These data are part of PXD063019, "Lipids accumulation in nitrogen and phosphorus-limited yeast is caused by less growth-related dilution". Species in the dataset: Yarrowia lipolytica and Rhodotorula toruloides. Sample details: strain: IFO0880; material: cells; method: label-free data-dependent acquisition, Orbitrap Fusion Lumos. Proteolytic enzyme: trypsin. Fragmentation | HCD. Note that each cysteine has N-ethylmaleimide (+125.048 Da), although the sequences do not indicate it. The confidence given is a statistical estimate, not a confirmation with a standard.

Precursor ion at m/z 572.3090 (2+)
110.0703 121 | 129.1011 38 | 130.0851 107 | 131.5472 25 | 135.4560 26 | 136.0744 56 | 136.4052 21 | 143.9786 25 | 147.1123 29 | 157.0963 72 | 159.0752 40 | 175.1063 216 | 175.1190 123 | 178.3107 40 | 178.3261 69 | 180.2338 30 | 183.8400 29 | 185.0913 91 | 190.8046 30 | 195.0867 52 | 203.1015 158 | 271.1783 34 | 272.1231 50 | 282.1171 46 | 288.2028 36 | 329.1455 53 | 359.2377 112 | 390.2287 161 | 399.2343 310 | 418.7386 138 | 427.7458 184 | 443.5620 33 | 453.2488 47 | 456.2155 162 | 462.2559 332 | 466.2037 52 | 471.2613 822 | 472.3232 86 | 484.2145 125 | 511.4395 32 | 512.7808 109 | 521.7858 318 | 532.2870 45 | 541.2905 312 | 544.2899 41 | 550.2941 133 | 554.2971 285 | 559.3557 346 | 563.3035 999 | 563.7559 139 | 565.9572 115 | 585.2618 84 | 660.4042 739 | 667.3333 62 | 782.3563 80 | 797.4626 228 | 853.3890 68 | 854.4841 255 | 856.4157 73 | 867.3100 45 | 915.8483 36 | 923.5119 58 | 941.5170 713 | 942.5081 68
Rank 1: TTSGHTSLAIR
Reliability: 99%
Modifications: none | Formula: C47H82N16O17 | Monoisotopic mass: 1142.6044 Da | Precursor neutral mass: 1142.603 Da | Specificity: one end was not made by the enzyme | Stretches of unproven order: none
Identified fragments:
imm(H) 110.0703
a_2 175.1063
y_1 175.1190
b_2-H2O 185.0913
int(GH) 195.0867
b_2 203.1015
y_2-NH3 271.1783
b_3-H2O 272.1231
int(SGH) 282.1171
y_2 288.2028
b_4-H2O 329.1455
y_3 359.2377
y_7-H2O++ 390.2287
y_7++ 399.2343
y_8-H2O++ 418.7386
y_8++ 427.7458
y_9-H2O++ 462.2559
b_5-H2O 466.2037
y_9++ 471.2613
y_4 472.3232
b_5 484.2145
y_10-H2O++ 512.7808
y_10++ 521.7858
y_5 559.3557
prec-H2O++ 563.3035
b_6 585.2618
y_6 660.4042
y_7 797.4626
y_8 854.4841
b_9 856.4157
y_9-H2O 923.5119
y_9 941.5170